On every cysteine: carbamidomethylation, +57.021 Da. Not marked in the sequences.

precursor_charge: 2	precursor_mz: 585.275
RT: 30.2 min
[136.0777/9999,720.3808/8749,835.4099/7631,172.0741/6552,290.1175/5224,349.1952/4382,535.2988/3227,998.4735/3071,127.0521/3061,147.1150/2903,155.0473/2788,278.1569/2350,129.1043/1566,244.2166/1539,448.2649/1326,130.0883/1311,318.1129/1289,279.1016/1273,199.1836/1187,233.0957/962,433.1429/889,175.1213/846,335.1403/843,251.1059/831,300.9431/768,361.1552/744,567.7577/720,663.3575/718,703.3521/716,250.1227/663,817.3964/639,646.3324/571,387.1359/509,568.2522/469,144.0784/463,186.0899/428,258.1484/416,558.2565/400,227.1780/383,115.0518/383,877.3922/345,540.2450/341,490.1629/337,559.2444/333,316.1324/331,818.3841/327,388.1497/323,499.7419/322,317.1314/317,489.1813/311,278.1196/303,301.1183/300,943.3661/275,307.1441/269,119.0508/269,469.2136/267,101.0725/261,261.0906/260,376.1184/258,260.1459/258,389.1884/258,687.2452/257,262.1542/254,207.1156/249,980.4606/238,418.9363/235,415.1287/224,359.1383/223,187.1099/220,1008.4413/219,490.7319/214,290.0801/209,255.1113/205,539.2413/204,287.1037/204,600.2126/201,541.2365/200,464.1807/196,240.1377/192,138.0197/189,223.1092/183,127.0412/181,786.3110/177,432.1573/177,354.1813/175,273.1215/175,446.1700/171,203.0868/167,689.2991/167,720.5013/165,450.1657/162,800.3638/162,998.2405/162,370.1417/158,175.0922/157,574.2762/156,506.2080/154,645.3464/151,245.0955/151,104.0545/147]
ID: GNYN(deam)GQSVAMK
Estimated confidence: 0.99
Molecular formula: C48H76N14O18S | Matched intensity: 74% | Observed mass: 1168.535 Da | Residues whose order the peaks leave open: G1-N2
Peak identities:
  101.0725 Q immonium
  104.0545 M immonium
  129.1043 y1-H2O
  130.0883 y1-NH3
  136.0777 Y immonium
  144.0784 a2
  147.1150 y1
  155.0473 b2-NH3
  172.0741 b2
  175.0922 int. AM-CO
  186.0899 int. GQ
  187.1099 int. SV
  203.0868 int. AM
  240.1377 int. SVA-H2O
  250.1227 int. NY-CO
  251.1059 int. YN(deam)-CO
  255.1113 int. GQS-H2O
  258.1484 int. SVA
  260.1459 y2-H2O
  273.1215 int. GQS
  278.1196 int. NY
  278.1569 y2
  279.1016 int. YN(deam)
  301.1183 int. N(deam)GQ
  307.1441 a3
  317.1314 b3-H2O
  318.1129 b3-NH3
  335.1403 b3
  349.1952 y3
  388.1497 int. N(deam)GQS
  389.1884 int. SVAM
  432.1573 b4-H2O
  433.1429 b4-NH3
  448.2649 y4
  450.1657 b4
  464.1807 int. YN(deam)GQ
  489.1813 b5-H2O
  490.1629 b5-NH3
  490.7319 y9-H2O 2+
  499.7419 y9 2+
  535.2988 y5
  645.3464 y6-H2O
  646.3324 y6-NH3
  663.3575 y6
  703.3521 y7-NH3
  720.3808 y7
  817.3964 y8-H2O
  818.3841 y8-NH3
  835.4099 y8
  980.4606 y9-H2O
  998.4735 y9

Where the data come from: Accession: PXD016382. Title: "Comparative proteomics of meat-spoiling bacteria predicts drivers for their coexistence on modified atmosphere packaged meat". Recorded for this sample: material: bacterial cells; medium: meat simulation medium; time: exponential growth phase. Digestion: trypsin. Instrument = Q Exactive HF-X; fragmentation = HCD.